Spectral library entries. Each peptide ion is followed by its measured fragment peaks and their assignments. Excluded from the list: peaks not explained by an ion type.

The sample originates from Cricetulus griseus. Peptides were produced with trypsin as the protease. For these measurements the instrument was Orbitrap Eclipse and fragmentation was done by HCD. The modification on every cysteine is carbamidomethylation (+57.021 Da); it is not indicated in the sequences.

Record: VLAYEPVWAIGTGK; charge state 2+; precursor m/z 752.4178
  159.091 <14> [immonium W]
  185.164 <47> [a2]
  204.134 <17> [y2]
  213.160 <45> [b2]
  242.150 <23> [AIG internal]
  284.198 <27> [b3]
  362.201 <14> [y4]
  464.765 <16> [y9^2]
  546.330 <19> [y6]
  732.405 <16> [y7]
  928.525 <100> [y9]
  1057.556 <25> [y10]
  1220.625 <16> [y11]
  1291.661 <34> [y12]
How sure: 90%

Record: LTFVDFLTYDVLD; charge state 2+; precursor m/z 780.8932
  185.164 <12> [VL-CO internal]
  187.109 <10> [VD-CO internal]
  187.144 <21> [a2]
  213.160 <12> [VL internal]
  215.101 <18> [VD internal]
  215.139 <21> [b2]
  247.128 <100> [y2]
  265.118 <11> [TY internal]
  279.097 <28> [YD internal]
  344.196 <46> [b3-H2O]
  362.169 <9> [FVD internal]
  376.187 <9> [DFL internal]
  378.165 <20> [YDV internal]
  380.145 <63> [TYD internal]
  477.234 <10> [DFLT internal]
  479.214 <19> [TYDV internal]
  493.229 <26> [LTYD internal]
  558.298 <14> [b5-H2O]
  576.304 <24> [b5]
  705.365 <24> [b6-H2O]
  723.369 <34> [b6]
  818.441 <16> [b7-H2O]
  820.402 <12> [y7-H2O]
  836.445 <27> [b7]
  919.491 <19> [b8-H2O]
  937.490 <12> [b8]
  1215.613 <16> [b10]
How sure: 99%

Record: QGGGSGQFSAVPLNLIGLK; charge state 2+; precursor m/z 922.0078
  243.108 <14> [b3]
  260.196 <8> [y2]
  317.221 <15> [y3]
  370.134 <7> [b5-NH3]
  430.299 <12> [y4]
  551.354 <11> [PLNLI internal]
  555.215 <14> [b7-NH3]
  702.288 <17> [b8-NH3]
  848.968 <8> [y18-H2O^2]
  867.562 <100> [y8]
  913.000 <39> [parent-H2O^2]
  958.443 <9> [b11-H2O]
  966.635 <19> [y9]
  976.452 <15> [b11]
  1037.670 <20> [y10]
  1124.705 <37> [y11]
  1271.788 <30> [y12]
  1456.841 <12> [y14]
How sure: 99%

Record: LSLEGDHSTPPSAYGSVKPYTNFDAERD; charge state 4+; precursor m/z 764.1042
  243.136 <7> [LE internal]
  296.197 <9> [b3-H2O]
  419.191 <6> [y3]
  490.223 <32> [y4]
  519.251 <7> [b10^2]
  602.285 <9> [b12-H2O^2]
  605.247 <27> [y5]
  614.267 <16> [y10^2]
  637.805 <8> [b13-H2O^2]
  678.312 <21> [y11^2]
  705.332 <57> [y19^3]
  752.329 <21> [y6]
  771.365 <7> [y13^2]
  771.869 <10> [y13^2 M+1]
  791.370 <8> [b16-H2O^2]
  799.875 <47> [y14^2]
  839.392 <10> [b8]
  866.376 <10> [y7]
  881.404 <30> [y15^2]
  908.405 <8> [y16-NH3^2]
  914.076 <9> [y25^3]
  916.926 <12> [y16^2]
  922.426 <31> [b9-H2O]
  940.435 <55> [b9]
  960.436 <23> [y17^2]
  967.420 <11> [y8]
  980.794 <16> [y27^3]
  1008.966 <32> [y18^2]
  1057.495 <25> [y19^2]
  1130.474 <8> [y9]
  1151.539 <7> [b22^2]
  1227.525 <100> [y10]
  1274.590 <8> [b13-H2O]
  1292.616 <13> [b13]
  1355.623 <10> [y11]
How sure: 99%

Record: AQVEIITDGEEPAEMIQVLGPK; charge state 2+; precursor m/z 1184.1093
  183.076 <7> [b2-NH3]
  200.103 <35> [b2]
  215.139 <6> [IT internal]
  228.134 <6> [QV internal]
  229.118 <14> [VE internal]
  244.165 <10> [y2]
  299.171 <16> [b3]
  301.186 <15> [y3]
  342.201 <20> [VEI internal]
  357.178 <6> [QVE internal]
  400.219 <6> [a4]
  411.189 <7> [b4-NH3]
  414.270 <13> [y4]
  428.213 <60> [b4]
  455.289 <10> [VEII internal]
  523.287 <6> [b5-H2O]
  524.268 <8> [b5-NH3]
  541.297 <57> [b5]
  641.395 <20> [y6]
  654.382 <19> [b6]
  737.414 <7> [b7-H2O]
  754.483 <10> [y7]
  857.416 <5> [y16^2]
  885.525 <7> [y8]
  927.481 <6> [b9]
  1014.566 <5> [y9]
  1056.511 <8> [b10]
  1311.694 <45> [y12]
  1440.747 <12> [y13]
  1497.756 <59> [y14]
  1612.786 <50> [y15]
  1713.840 <100> [y16]
  1826.927 <57> [y17]
  1939.994 <16> [y18]
How sure: 99%